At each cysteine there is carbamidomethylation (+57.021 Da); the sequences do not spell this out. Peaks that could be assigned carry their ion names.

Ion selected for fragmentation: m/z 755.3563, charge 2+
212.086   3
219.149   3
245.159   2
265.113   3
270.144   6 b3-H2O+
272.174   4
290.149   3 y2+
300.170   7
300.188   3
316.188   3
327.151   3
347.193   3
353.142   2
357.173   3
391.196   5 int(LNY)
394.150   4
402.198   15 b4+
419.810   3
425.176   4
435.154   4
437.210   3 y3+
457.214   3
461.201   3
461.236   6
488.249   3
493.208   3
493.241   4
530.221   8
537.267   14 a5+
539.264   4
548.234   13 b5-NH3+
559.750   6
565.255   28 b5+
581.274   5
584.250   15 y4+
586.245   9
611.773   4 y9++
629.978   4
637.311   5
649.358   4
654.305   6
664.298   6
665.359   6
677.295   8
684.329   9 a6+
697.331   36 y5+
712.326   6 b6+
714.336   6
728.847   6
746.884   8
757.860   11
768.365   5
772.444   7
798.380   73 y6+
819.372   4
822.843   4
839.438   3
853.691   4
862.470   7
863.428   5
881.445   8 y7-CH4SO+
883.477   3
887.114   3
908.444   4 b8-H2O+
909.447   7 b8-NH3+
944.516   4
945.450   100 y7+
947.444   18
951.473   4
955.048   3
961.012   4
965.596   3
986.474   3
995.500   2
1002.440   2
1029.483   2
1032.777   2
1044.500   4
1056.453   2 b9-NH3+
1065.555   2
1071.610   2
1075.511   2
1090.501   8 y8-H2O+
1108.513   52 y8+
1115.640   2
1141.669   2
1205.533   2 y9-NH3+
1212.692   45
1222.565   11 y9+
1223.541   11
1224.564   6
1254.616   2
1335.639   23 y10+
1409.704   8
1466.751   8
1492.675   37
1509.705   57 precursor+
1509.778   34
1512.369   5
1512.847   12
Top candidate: SSLNYFTLM(+15.99)FDR (confidence 99%)
Modifications: oxidation on M9; Calculated monoisotopic mass: 1508.6970 Da; Error: +0.7 ppm; Share of listed intensity explained: 53%; Organism: Mus musculus; Observed mass: 1508.698 Da; Specificity: one end was not made by the enzyme

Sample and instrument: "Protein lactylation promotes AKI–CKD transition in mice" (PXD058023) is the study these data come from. Organism(s): Mus musculus. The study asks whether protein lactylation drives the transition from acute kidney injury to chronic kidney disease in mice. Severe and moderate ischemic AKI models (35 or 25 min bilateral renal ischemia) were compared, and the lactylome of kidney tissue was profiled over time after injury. Conditions of this sample: material: kidney. Enzyme: trypsin. MS used: timsTOF Pro. The software merged each recognised isotope cluster into one peak at charge 1.